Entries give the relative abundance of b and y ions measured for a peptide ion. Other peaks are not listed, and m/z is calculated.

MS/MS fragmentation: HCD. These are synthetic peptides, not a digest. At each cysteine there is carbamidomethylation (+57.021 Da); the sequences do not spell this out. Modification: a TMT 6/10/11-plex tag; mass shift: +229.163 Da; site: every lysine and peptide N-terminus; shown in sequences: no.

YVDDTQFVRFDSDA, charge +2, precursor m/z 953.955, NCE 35
m_z 722.3558, y 100, label b4;
m_z 393.2336, y 93, label b1;
m_z 607.3289, y 75, label b3;
m_z 808.4013, y 59, label b11++;
m_z 951.4621, y 50, label b6;
m_z 1185.5535, y 49, label y10;
m_z 909.4308, y 48, label b13++;
m_z 492.3019, y 31, label b2;
m_z 1300.5804, y 26, label y11;
m_z 1098.5305, y 24, label b7;
m_z 823.4035, y 17, label b5;
m_z 677.3536, y 15, label b9++;
m_z 1415.6074, y 12, label y12;
m_z 1197.5989, y 11, label b8;
m_z 710.3104, y 9, label y6;
m_z 956.4472, y 8, label y8;
m_z 1514.6758, y 8, label y13;
m_z 1084.5059, y 6, label y9;
m_z 292.1139, y 4, label y3;
m_z 554.2093, y 4, label y5;
m_z 750.8879, y 4, label b10++;
m_z 205.0819, y 3, label y2

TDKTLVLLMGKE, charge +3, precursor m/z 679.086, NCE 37
m_z 558.8551, y 100, label b6++;
m_z 615.3971, y 94, label b7++;
m_z 509.3209, y 76, label b5++;
m_z 693.3802, y 58, label y4;
m_z 562.3398, y 48, label y3;
m_z 671.9391, y 45, label b8++;
m_z 806.4644, y 36, label y5;
m_z 919.5484, y 30, label y6;
m_z 509.8120, y 27, label y7++;
m_z 446.2448, y 24, label b2;
m_z 452.7788, y 24, label b4++;
m_z 795.5069, y 18, label y10++;
m_z 737.4594, y 12, label b9++;
m_z 1018.6168, y 12, label y7;
m_z 402.2550, y 9, label b3++;
m_z 505.3183, y 6, label y2;
m_z 765.9701, y 6, label b10++;
m_z 1017.6345, y 6, label b5;
m_z 1116.7029, y 6, label b6;
m_z 1229.7870, y 6, label b7;
m_z 331.2179, y 3, label b1;
m_z 347.1938, y 3, label y4++;
m_z 904.5504, y 3, label b4

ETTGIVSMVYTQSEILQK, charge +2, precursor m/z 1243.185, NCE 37
m_z 731.4137, y 100, label b5;
m_z 618.3297, y 85, label b4;
m_z 376.2757, y 78, label y1;
m_z 617.4184, y 78, label y3;
m_z 504.3343, y 63, label y2;
m_z 830.4821, y 59, label b6;
m_z 917.5141, y 57, label b7;
m_z 359.2128, y 49, label b1;
m_z 1048.5546, y 39, label b8;
m_z 946.5771, y 37, label y6;
m_z 1147.6230, y 37, label b9;
m_z 460.2605, y 32, label b2;
m_z 561.3082, y 23, label b3;
m_z 1175.6833, y 22, label y8;
m_z 859.5450, y 21, label y5;
m_z 730.5024, y 20, label y4

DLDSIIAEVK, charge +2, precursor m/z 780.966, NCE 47
m_z 573.3082, y 100, label b3;
m_z 345.1971, y 97, label b1;
m_z 660.3402, y 77, label b4;
m_z 376.2757, y 46, label y1;
m_z 773.4243, y 29, label b5;
m_z 475.3441, y 22, label y2;
m_z 458.2812, y 18, label b2;
m_z 886.5083, y 15, label b6;
m_z 675.4238, y 10, label y4;
m_z 604.3867, y 9, label y3;
m_z 788.5079, y 7, label y5;
m_z 957.5454, y 4, label b7;
m_z 1086.5880, y 3, label b8